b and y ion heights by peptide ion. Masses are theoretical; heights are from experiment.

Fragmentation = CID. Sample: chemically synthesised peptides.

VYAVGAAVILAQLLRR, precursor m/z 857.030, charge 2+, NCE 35
263.14 33 b2
331.22 10 y2
334.18 44 b3
433.24 10 b4
444.30 19 y3
490.27 10 b5
491.83 10 y8^2
541.36 12 y9^2
557.39 15 y4
561.30 29 b6
576.88 27 y10^2
612.40 25 y11^2
632.34 60 b7
640.91 31 y12^2
685.45 21 y5
690.45 50 y13^2
725.96 88 y14^2
731.41 42 b8
756.48 60 y6
769.97 15 b15^2
807.50 44 y15^2
844.49 31 b9
869.57 12 y7
957.58 19 b10
982.65 33 y8
1028.61 25 b11
1081.72 25 y9
1152.76 29 y10
1156.67 10 b12
1223.79 10 y11
1269.76 8 b13
1280.82 29 y12
1379.88 8 y13
1450.92 17 y14
1538.94 100 b15

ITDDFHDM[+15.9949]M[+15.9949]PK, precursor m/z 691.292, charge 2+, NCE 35
244.17 12 y2
391.20 6 y3
395.66 6 y6^2
445.19 19 b4
469.20 25 y7^2
526.71 44 y8^2
538.24 69 y4
584.23 100 y9^2
592.26 12 b5
618.24 12 b10^2
634.75 94 y10^2
653.26 50 y5
729.32 31 b6
790.32 56 y6
844.35 69 b7
937.39 31 y7
991.38 6 b8
1052.42 6 y8
1138.42 19 b9
1167.44 19 y9

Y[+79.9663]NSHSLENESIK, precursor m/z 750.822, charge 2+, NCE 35
260.20 5 y2
347.23 19 y3
358.08 11 b2
360.18 2 y6^2
445.11 4 b3
456.17 1 b7^2
460.24 2 y8^2
476.27 10 y4
513.19 2 b8^2
528.77 23 y9^2
572.29 29 y10^2
577.71 3 b9^2
582.17 34 b4
590.31 44 y5
621.23 8 b10^2
629.31 10 y11^2
669.20 16 b5
719.36 47 y6
782.29 12 b6
832.44 35 y7
911.33 32 b7
919.47 100 y8
1025.37 12 b8
1056.53 26 y9
1143.56 21 y10
1154.42 37 b9
1241.45 9 b10
1257.61 1 y11
1354.53 13 b11